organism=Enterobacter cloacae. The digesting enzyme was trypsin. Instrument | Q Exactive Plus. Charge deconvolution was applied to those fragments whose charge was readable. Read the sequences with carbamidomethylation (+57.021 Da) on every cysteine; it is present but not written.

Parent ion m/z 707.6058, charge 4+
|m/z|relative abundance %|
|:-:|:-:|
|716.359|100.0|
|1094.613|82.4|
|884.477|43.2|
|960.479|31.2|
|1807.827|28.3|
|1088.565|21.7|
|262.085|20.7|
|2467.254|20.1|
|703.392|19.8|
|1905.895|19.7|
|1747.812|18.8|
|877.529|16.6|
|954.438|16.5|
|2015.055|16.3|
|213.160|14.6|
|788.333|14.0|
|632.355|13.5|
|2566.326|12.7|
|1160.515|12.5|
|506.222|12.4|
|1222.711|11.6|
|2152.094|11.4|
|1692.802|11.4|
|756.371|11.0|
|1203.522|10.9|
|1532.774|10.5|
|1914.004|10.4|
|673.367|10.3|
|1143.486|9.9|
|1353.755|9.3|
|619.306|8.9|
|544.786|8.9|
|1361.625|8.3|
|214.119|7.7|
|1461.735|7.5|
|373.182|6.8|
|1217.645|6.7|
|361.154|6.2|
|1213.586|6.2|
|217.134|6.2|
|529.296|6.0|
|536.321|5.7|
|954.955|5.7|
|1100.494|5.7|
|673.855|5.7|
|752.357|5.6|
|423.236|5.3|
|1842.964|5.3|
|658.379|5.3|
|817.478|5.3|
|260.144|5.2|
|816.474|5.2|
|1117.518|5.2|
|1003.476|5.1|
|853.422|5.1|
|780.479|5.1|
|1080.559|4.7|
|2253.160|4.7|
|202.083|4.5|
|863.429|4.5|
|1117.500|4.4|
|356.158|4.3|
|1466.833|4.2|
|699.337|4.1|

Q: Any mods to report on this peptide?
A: Yes, the peptide is modified: oxidation on M2.

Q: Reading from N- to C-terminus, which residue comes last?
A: R = arginine.

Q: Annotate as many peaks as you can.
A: 423.236 y3 | 536.321 y4 | 884.477 y7 | 1094.613 y9 | 1222.711 y10 | 1353.755 y11 | 1466.833 y12 | 1842.964 y15 | 1914.004 y16 | 2015.055 y17 | 2152.094 y18 | 2253.160 y19 | 2467.254 y21 | 2566.326 y22 | 262.085 b2 | 361.154 b3

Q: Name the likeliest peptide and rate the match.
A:
1) NM[+15.9949]VVDTHTANDFIMKPLPNHLFTR, 99%

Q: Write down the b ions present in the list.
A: b2 and b3.

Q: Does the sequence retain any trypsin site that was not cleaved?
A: No site was missed.